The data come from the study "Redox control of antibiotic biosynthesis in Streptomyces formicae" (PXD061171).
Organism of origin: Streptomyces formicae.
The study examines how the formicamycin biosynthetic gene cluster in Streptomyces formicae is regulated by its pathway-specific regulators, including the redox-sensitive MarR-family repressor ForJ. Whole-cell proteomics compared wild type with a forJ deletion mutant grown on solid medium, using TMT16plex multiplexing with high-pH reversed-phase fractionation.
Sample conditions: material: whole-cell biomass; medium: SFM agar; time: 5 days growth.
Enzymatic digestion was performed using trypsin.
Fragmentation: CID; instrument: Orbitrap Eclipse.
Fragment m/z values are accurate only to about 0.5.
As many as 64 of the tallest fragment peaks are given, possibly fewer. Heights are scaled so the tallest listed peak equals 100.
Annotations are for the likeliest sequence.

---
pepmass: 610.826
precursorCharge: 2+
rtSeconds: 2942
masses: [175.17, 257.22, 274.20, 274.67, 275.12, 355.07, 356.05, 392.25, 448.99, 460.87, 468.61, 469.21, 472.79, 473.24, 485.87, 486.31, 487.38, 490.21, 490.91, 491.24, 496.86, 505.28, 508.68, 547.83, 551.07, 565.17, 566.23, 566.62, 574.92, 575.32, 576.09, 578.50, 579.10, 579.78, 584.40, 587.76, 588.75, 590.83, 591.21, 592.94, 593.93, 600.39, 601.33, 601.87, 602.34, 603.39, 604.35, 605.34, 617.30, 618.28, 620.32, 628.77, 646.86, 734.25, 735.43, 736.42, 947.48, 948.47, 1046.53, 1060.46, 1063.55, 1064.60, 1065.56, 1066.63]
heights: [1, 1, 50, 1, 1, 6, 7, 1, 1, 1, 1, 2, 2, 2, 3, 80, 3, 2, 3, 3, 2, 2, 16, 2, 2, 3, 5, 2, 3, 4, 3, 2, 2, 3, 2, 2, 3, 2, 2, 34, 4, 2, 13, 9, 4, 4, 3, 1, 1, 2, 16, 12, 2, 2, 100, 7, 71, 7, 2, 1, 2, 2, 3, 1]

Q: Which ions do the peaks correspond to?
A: y(1) 175.17; y(2) 274.20; y(4) 486.31; b(2) 505.28; y(5) 601.33; parent-H2O(2+) 601.87; b(3) 620.32; b(4) 735.43; b(4) 13C 736.42; b(6) 947.48; b(6) 13C 948.47; b(7) 1046.53

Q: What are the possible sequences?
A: [TMTpro]-SLDDPDVR
Confidence in the match: secure

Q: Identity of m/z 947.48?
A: Peak at m/z 947.48, assigned b(6): the first 6 residues (SLDDPD), charge 1+.